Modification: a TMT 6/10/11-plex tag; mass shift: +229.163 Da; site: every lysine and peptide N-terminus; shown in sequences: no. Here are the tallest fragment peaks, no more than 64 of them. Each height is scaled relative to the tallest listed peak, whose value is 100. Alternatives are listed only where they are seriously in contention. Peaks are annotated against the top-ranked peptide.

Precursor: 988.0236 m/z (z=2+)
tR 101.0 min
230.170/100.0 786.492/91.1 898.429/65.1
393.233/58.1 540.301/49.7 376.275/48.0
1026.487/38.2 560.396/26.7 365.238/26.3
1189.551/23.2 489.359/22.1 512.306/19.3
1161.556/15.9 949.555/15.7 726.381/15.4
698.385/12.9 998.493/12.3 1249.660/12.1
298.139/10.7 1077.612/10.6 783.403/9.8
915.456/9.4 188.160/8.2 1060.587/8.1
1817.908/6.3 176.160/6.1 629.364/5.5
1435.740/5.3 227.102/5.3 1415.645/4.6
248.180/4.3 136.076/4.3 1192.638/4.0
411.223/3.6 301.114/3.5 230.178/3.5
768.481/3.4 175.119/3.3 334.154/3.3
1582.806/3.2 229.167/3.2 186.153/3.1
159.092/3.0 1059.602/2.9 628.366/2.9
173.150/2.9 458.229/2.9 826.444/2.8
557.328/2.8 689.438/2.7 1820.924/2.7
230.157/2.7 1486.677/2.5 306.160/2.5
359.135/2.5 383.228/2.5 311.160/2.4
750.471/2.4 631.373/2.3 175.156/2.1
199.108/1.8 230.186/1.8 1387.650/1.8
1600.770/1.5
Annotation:
  376.275 y1 +K
  489.359 y2 +L
  560.396 y3 +A
  689.438 y4 +E
  786.492 y5 +P
  949.555 y6 +Y
  1077.612 y7 +Q
  1192.638 y8 +D
  1249.660 y9 +G
  1435.740 y10 +W
  1582.806 y11 +F
  393.233 b1 +Y
  540.301 b2 +F
  726.381 b3 +W
  783.403 b4 +G
  898.429 b5 +D
  1026.487 b6 +Q
  1189.551 b7 +Y
  1415.645 b9 +PE
  1486.677 b10 +A
  768.481 y5-H2O
  1059.602 y7-H2O
  1060.587 y7-NH3
  365.238 a1
  512.306 a2
  698.385 a3
  998.493 a6
  1161.556 a7
  1387.650 a9
  199.108 int(PE-CO)
  227.102 int(PE)
  298.139 int(PEA)
  301.114 int(GDQ)
  306.160 int(FW-CO)
  334.154 int(FW)
  359.135 int(WGD)
  411.223 int(PEAL)
  136.076 imm Y
  159.092 imm W
  230.170 whole tag
Top candidate: YFWGDQYPEALK
Match confidence: confident, 99%
Other possibilities: none
Chemical formula: C90[13C]8H137N17[15N]2O24; Calculated mass: 1974.0293 Da; Intensity explained: 90%; Cleavages seen: 11 of 11; From protein: Neprilysin-like 18 (Nepl18, Q9VAS2); Observed mass: 1974.033 Da; Order not fixed by the main ion series: none

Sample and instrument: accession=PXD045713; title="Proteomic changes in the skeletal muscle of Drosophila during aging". The sample is from Drosophila melanogaster. Recorded for this sample: run type: fraction series; strain: w1118; material: thorax (skeletal muscle), male; mixed conditions: age 1 week and 8 weeks; fraction: 2. Digestion of the proteins employed trypsin. Mass spectrometer Orbitrap Fusion, fragmentation HCD.